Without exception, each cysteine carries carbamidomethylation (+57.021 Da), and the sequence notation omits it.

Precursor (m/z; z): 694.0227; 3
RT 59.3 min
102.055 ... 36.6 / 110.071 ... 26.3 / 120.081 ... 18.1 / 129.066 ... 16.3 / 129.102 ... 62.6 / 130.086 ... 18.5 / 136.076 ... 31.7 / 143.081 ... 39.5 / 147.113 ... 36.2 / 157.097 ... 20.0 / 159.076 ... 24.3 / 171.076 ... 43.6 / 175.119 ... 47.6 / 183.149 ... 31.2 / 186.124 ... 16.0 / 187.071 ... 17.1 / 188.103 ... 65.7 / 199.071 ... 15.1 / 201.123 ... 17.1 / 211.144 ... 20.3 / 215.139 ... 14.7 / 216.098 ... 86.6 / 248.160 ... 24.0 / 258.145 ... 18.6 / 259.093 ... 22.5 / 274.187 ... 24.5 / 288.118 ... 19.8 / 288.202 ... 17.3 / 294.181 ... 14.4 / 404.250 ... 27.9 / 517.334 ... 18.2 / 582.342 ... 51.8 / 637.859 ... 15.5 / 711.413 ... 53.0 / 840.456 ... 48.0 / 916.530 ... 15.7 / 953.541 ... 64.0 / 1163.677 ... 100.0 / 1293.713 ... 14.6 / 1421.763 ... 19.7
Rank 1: NTGETGVEEPILEGHLGVTK, firm, 99%
Modified residues: none
Precursor mass error: -1.0 ppm
Backbone bonds with an ion: 10 of 19
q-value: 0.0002
Species: Homo sapiens
Labelled peaks: 102.055 imm(E); 110.071 imm(H); 129.102 y1-H2O; 130.086 y1-NH3; 147.113 y1; 157.097 internal-GV; 159.076 internal-TG; 183.149 internal-PI-CO; 187.071 internal-GE; 188.103 a2; 199.071 b2-NH3; 201.123 internal-VT; 211.144 internal-PI; 216.098 b2; 248.160 y2; 258.145 internal-TGV; 259.093 internal-EE; 288.118 internal-TGE; 404.250 y4; 517.334 y5; 582.342 y11²⁺; 637.859 y12-H2O²⁺; 711.413 y7; 840.456 y8; 953.541 y9; 1163.677 y11; 1421.763 y13

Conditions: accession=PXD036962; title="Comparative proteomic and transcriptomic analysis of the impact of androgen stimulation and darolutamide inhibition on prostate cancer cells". Origin (species): Homo sapiens. Experimental condition: strain: VCaP; material: prostate cancer cell line. The proteins had been digested by trypsin. MS/MS on Q Exactive Plus, fragmentation by HCD.